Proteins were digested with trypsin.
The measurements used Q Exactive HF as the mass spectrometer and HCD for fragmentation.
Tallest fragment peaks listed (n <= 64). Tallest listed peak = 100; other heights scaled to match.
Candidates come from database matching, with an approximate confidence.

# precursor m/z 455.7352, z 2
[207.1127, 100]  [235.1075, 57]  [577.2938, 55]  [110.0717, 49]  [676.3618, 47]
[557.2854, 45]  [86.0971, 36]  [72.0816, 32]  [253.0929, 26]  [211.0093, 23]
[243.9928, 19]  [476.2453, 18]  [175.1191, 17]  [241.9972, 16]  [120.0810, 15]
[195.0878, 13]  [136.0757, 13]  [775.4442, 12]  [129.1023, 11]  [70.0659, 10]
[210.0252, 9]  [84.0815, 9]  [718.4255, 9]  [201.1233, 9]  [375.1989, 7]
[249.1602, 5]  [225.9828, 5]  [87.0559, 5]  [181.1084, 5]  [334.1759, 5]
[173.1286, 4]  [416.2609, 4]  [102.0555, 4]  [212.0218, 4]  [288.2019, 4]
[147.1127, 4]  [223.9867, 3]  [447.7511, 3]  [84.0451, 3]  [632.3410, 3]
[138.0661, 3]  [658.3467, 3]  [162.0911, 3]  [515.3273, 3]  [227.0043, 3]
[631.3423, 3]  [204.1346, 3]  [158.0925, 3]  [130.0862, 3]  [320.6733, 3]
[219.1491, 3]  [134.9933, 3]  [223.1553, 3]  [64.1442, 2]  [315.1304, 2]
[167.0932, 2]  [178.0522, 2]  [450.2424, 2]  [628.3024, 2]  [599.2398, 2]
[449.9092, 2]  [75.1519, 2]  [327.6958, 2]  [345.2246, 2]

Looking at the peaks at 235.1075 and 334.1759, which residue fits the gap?
A residue mass of 99.0684, that of valine (V), matches the observed gap of 99.0684.

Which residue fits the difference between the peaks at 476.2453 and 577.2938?
The difference is 101.0485, which corresponds to threonine (T), residue mass 101.0477.

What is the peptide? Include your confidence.
SFVTTAER
Match confidence: secure
Alternatives: none in contention

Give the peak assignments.
207.1127: a2
235.1075: b2
577.2938: y5
676.3618: y6
72.0816: immonium V
476.2453: y4
175.1191: y1
120.0810: immonium F
201.1233: int. VT
375.1989: y3
334.1759: b3
173.1286: int. VT-CO
102.0555: immonium E
84.0451: immonium E-H2O
658.3467: y6-H2O
158.0925: y1-NH3

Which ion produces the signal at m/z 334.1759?
For m/z 334.1759, the assignment is b3: the first 3 residues (SFV), charge 1+.

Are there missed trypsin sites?
Zero missed sites.

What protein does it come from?
Actin, alpha skeletal muscle (ACTA1, P68133), residues 201 to 208; the same sequence is also encoded elsewhere (other genes: 3).

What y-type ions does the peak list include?
y1, y3, y4, y5 and y6.